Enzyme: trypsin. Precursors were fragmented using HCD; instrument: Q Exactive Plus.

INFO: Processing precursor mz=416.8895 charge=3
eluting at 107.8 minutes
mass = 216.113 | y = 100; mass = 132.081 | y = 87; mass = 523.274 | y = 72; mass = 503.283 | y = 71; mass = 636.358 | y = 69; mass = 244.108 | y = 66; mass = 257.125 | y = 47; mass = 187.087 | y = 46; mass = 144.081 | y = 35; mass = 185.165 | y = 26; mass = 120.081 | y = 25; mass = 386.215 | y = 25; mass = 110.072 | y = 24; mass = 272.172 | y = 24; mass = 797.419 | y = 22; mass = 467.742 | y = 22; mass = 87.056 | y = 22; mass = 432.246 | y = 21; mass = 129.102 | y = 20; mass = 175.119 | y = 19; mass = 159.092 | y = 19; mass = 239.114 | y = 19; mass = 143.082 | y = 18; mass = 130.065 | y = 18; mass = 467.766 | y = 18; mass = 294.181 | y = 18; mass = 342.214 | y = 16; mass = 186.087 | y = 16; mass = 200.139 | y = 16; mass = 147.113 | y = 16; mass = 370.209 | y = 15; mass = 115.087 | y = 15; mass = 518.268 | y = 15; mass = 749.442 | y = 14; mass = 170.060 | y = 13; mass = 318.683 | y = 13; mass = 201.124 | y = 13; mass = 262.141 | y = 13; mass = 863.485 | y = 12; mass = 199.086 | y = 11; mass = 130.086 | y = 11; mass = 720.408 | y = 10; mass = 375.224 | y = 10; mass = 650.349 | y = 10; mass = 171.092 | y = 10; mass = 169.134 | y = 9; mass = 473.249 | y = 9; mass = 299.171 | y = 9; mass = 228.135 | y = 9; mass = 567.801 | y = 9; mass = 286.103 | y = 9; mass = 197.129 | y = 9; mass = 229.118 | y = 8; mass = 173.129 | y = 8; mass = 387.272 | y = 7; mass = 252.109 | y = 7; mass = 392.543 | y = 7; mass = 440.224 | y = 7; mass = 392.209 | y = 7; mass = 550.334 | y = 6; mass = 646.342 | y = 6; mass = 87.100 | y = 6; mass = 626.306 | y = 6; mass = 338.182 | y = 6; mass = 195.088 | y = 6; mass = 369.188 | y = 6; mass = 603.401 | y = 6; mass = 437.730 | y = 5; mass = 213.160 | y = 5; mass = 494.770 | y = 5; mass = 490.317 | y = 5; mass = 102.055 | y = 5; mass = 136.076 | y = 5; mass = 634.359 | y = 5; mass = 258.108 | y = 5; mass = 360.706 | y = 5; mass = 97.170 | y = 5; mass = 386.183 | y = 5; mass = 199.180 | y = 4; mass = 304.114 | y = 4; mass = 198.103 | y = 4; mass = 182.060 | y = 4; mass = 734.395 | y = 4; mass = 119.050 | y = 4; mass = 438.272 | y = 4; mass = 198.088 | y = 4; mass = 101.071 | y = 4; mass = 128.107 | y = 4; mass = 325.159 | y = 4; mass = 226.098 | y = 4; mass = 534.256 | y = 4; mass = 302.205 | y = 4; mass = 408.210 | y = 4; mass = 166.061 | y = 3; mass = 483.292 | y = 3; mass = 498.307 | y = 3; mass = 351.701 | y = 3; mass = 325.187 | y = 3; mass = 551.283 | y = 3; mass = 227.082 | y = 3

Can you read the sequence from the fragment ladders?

The precursor's neutral mass is 1247.647 Da, given m/z 416.8895 and charge 3+.

y ions, from the C-terminus, starting at water plus a proton (19.018):
y1 175.119: +156.101 = R
y2 272.172: +97.053 = P
y3 386.215: +114.043 = N
y4 523.274: +137.059 = H
y5 636.358: +113.084 = L/I
y6 749.442: +113.084 = L/I
y7 863.485: +114.043 = N
Last y ion to MH+: 385.17 = residues not identified by this step

The b series goes from the N-terminus, and its starting value is a proton (1.007):
b2 244.108: +243.101 = possibly D + Q, or E + N, or G + W
b4 386.183: +142.075 = maybe A + A

Reading, N- to C-terminus: <gap 243.101><gap 142.075>NLLHNPR (unresolved stretches are given as masses). L is written for L/I.

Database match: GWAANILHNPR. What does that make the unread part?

Gap 243.101 -> GW (243.101)
Gap 142.075 -> AA (142.074)
The peptide's calculated mass is 1247.652 Da.

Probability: 0.99
Labelled peaks: y1+ at 175.119 | y2+ at 272.172 | y3+ at 386.215 | y4+ at 523.274 | y4++ at 262.141 | y5+ at 636.358 | y5++ at 318.683 | y6+ at 749.442 | y6++ at 375.224 | y7+ at 863.485 | y7++ at 432.246 | y8++ at 467.766 | y9++ at 503.283 | b2+ at 244.108 | b4+ at 386.183 | y3-NH3+ at 369.188 | y9-NH3++ at 494.770 | b2-H2O+ at 226.098 | a2+ at 216.113 | internal AA-CO at 115.087 | internal AA at 143.082 | internal AN at 186.087 | internal NI-CO at 200.139 | internal NI at 228.135 | internal HN at 252.109 | internal AAN at 257.125 | internal ANI at 299.171 | internal AANI at 370.209 | immonium N at 87.056 | immonium H at 110.072 | immonium W at 159.092